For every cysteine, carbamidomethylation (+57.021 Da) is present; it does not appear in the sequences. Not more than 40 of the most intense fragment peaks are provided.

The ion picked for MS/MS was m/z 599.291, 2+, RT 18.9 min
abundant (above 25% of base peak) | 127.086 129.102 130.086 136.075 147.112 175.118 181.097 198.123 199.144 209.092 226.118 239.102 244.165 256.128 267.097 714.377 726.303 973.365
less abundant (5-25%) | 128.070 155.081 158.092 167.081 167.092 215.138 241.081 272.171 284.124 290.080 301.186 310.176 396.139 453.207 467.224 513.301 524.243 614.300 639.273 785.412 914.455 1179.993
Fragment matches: [(147.112, "y1"), (244.165, "y2"), (513.301, "y5"), (714.377, "y8"), (785.412, "y9"), (914.455, "y10"), (155.081, "b1"), (284.124, "b2"), (129.102, "y1-H2O"), (130.086, "y1-NH3"), (267.097, "b2-NH3"), (396.139, "b3-NH3"), (127.086, "a1"), (256.128, "a2")]
Plausible peptides:
1) [+26.0157]-QEEASGGPTAPK [0.80]
2) something else [0.20]
Precursor neutral mass: 1196.567 Da

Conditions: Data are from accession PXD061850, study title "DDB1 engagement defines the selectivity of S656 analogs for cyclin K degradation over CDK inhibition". Organism of origin: Homo sapiens. The study characterises S656, a molecular glue degrader that drives CRL4-dependent degradation of cyclin K, found in a phenotypic screen of primary acute myeloid leukemia specimens. Whole-proteome mass spectrometry compared OCI-AML5 cells treated for 5 hours with 8 µM S656 or DMSO vehicle in biological triplicate. Sample details: strain: OCI-AML5; material: cells. The protease used was trypsin. Run on Q Exactive HF, fragmented with HCD.